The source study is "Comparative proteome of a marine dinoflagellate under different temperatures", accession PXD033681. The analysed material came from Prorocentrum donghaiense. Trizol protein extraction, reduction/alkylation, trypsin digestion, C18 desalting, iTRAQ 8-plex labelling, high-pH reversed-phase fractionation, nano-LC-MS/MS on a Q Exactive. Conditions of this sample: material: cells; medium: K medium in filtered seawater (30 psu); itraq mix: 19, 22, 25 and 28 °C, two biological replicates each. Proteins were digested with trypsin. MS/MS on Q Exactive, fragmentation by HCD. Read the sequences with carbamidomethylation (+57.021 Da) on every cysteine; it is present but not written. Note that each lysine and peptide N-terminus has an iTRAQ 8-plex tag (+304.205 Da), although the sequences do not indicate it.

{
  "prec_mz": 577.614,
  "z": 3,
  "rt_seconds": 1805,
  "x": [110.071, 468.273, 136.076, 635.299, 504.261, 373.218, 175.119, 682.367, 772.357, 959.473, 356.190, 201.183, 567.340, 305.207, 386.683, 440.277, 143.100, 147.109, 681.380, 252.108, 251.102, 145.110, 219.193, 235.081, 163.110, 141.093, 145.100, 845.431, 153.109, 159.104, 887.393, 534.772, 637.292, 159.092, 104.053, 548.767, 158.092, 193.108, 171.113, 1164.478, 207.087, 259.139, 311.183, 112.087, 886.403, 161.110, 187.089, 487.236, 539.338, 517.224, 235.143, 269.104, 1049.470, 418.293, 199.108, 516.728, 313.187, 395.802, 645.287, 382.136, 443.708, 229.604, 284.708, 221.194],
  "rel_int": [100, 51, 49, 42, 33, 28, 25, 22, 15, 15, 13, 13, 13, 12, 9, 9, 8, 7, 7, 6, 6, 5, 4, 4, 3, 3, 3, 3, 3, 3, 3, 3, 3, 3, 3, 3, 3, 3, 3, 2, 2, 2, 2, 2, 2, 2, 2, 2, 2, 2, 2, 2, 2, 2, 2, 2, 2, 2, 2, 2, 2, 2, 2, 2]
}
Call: YVN(+0.98)YNHMMPTR
Probability correct: 98%
Runners-up: none close
Modified residues: deamidation on N3
Molecular formula: C69[13C]7H115N20[15N]O21S2
Share of listed intensity explained: 79%
Bond coverage: 9 of 10
Observed mass: 1729.820 Da
Peak annotations:
  110.07 imm H
  468.27 b1
  136.08 imm Y
  635.30 y5
  504.26 y4
  373.22 y3
  175.12 y1
  682.37 b3
  772.36 y6
  959.47 b5
  356.19 y3-NH3
  567.34 b2
  386.68 y6 2+
  440.28 a1
  252.11 internal-NH
  845.43 b4
  104.05 imm M
  548.77 b6 2+
  158.09 y1-NH3
  171.11 internal-PT-CO
  1164.48 y9
  259.14 y2-NH3
  112.09 imm R-NH3
  886.40 y7
  487.24 y4-NH3
  269.10 internal-HM
  1049.47 y8
  199.11 internal-PT
  516.73 y8-NH3 2+
  443.71 y7 2+